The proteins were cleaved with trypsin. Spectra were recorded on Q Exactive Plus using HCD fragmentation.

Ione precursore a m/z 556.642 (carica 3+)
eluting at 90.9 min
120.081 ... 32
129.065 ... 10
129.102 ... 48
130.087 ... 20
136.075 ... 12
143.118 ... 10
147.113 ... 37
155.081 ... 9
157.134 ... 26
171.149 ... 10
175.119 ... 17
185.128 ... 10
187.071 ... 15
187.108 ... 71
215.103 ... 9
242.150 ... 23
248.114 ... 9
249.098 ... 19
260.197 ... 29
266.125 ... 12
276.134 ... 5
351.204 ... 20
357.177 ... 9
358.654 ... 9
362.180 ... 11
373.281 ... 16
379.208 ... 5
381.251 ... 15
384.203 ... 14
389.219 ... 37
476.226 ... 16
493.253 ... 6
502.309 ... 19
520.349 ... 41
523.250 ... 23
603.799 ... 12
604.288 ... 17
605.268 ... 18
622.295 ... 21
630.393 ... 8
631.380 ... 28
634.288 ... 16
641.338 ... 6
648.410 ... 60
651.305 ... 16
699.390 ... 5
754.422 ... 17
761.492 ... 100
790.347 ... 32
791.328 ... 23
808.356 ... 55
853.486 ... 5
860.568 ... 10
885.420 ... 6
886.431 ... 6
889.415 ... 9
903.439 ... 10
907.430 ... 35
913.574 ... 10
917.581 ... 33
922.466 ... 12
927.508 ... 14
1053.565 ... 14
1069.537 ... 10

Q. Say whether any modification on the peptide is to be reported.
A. No, none.

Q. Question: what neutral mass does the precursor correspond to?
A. 1666.904 Da, calculated as (m/z − 1.00728) × 3.

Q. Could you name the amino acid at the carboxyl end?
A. K, that is, lysine.

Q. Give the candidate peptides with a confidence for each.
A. QHLNEEGVIQFLLK
Est. probability: 99%

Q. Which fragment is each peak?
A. 120.081 = F immonium; 129.102 = y1-H2O; 130.087 = y1-NH3; 147.113 = y1; 187.071 = int EG; 242.150 = int IQ; 248.114 = b2-H2O; 249.098 = b2-NH3; 260.197 = y2; 266.125 = b2; 276.134 = int QF; 357.177 = int LNE; 362.180 = b3-NH3; 373.281 = y3; 379.208 = b3; 381.251 = y6(2+); 389.219 = int IQF; 476.226 = b4-NH3; 493.253 = b4; 520.349 = y4; 604.288 = b5-H2O; 605.268 = b5-NH3; 622.295 = b5; 631.380 = y5-NH3; 648.410 = y5; 761.492 = y6; 790.347 = b7-H2O; 791.328 = b7-NH3; 808.356 = b7; 860.568 = y7; 889.415 = b8-H2O; 907.430 = b8; 917.581 = y8

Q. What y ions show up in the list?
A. y1, y2, y3, y4, y5, y6, y7 and y8.

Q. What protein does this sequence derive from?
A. Esterase YbfF (ybfF, P75736), residues 151 to 164.

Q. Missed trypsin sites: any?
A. None present.